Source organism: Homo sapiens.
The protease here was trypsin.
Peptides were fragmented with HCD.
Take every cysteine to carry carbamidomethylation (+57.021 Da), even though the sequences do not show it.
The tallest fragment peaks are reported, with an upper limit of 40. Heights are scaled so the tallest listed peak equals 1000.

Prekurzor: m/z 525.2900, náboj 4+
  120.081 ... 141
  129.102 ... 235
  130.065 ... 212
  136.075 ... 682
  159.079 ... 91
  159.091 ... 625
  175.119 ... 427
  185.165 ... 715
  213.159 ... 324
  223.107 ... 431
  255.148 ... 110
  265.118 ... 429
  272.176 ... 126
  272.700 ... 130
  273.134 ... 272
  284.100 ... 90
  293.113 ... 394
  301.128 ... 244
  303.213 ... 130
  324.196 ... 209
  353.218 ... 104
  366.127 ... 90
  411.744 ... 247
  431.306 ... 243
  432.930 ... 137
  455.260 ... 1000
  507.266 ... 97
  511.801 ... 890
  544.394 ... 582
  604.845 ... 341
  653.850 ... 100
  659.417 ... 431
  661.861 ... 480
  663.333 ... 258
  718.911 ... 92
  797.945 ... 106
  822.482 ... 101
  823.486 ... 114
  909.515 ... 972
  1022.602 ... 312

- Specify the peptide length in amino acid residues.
  Residues: 17.

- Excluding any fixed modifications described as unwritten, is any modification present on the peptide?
  No, there is none to report.

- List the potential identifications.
  1. LVYESAINWISYDLKKR [good]

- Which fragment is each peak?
  Y immonium at 136.075; W immonium at 159.091; y1 at 175.119; a2 at 185.165; b2 at 213.159; internal YE-CO at 265.118; y4^2+ at 272.700; internal NW-CO at 273.134; internal YE at 293.113; internal NW at 301.128; y2 at 303.213; internal SYD at 366.127; y6^2+ at 411.744; y3 at 431.306; y7^2+ at 455.260; y8^2+ at 511.801; y4 at 544.394; y9^2+ at 604.845; y5 at 659.417; y10^2+ at 661.861; b6 at 663.333; y6 at 822.482; y7 at 909.515; y8 at 1022.602

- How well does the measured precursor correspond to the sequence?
  Computed m/z 525.2887, giving +2.4 ppm error.

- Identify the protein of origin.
  Ectoderm-neural cortex protein 1 (ENC1, O14682), residues 209 to 225.